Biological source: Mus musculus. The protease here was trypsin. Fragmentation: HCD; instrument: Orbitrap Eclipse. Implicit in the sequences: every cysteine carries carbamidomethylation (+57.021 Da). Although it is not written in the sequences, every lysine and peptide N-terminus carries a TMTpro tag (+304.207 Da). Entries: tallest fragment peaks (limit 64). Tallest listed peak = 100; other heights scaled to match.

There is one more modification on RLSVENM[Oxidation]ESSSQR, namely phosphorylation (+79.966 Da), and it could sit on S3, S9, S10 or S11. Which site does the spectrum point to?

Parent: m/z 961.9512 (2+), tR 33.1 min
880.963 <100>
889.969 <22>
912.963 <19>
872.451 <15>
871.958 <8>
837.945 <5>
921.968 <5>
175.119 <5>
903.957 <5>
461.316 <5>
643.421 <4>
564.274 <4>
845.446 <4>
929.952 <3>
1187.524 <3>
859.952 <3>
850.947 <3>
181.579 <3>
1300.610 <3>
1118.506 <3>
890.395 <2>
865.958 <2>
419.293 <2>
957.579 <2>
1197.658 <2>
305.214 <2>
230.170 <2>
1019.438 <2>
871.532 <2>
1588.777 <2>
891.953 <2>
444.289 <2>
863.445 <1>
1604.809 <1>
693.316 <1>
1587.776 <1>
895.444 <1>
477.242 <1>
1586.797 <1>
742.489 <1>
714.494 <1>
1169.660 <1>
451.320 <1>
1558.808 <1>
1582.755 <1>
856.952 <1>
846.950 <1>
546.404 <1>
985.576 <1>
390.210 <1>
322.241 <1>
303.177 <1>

Site = S3; peptide = RLS[Phospho]VENM[Oxidation]ESSSQR. The signal assigned to y5 at 564.274 and y6 at 693.316 is compatible with S3 and not with S9. The assignment to S3 agrees with y4 at 477.242, y5 at 564.274 and y6 at 693.316, while the assignment to S10 does not. y4 at 477.242, y5 at 564.274 and y6 at 693.316: consistent with S3, not with S11.

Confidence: 99%
Fragment matches:
y1 175.119
y2 303.177
y3 390.210
y4 477.242
y5 564.274
y6 693.316
b1 461.316
y8-CH4SO 890.395
y9-CH4SO 1019.438
y10-CH4SO 1118.506
b3-H3PO4 643.421
b4-H3PO4 742.489
b5-H3PO4 871.532
b6-H3PO4 985.576
a2 546.404
p-H3PO4^2 912.963
p-CH4SO^2 929.952
whole tag 305.214